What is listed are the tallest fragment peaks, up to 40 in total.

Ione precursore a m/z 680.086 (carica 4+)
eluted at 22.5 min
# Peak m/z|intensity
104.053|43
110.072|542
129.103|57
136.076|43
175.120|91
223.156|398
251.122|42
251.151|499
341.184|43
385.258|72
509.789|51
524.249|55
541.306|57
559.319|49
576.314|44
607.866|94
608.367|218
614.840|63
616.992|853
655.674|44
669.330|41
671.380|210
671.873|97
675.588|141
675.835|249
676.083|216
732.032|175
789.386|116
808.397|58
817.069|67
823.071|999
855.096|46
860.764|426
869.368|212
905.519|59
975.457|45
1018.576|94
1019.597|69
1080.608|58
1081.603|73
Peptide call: HLTGDTEDVRQTMREQMLATTQR
Confidence: good, 90%
Modified residues: none
Calculated mass: 2716.3021 Da
Source protein: Peptidase, M16 family (DVU_0941, Q72DI8)
Location: 901-923
Taxon: Nitratidesulfovibrio vulgaris
Residues whose order the peaks leave open: G4-D5, T6-D8, V9-L18, A19-Q22
Ions assigned:
823.071,y21^3+
616.992,y15^3+
110.072,imm. H
251.151,b2
860.764,y22^3+
223.156,a2
675.835,prec-NH3^4+
676.083,prec-NH3^4+ iso1
869.368,b8
732.032,y18^3+
675.588,prec-H2O^4+
789.386,y20^3+
175.120,y1
524.249,b5
576.314,y5
104.053,imm. M

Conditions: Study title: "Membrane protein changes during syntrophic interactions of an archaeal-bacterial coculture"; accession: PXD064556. Organisms in this study: Nitratidesulfovibrio vulgaris str. Hildenborough and Methanococcus maripaludis S2. Conditions of this sample: material: whole cells; medium: CCMA medium, anaerobic, 37 °C; time: stationary phase. Proteolysis was carried out with trypsin. Run on Orbitrap Exploris 480, fragmented with HCD.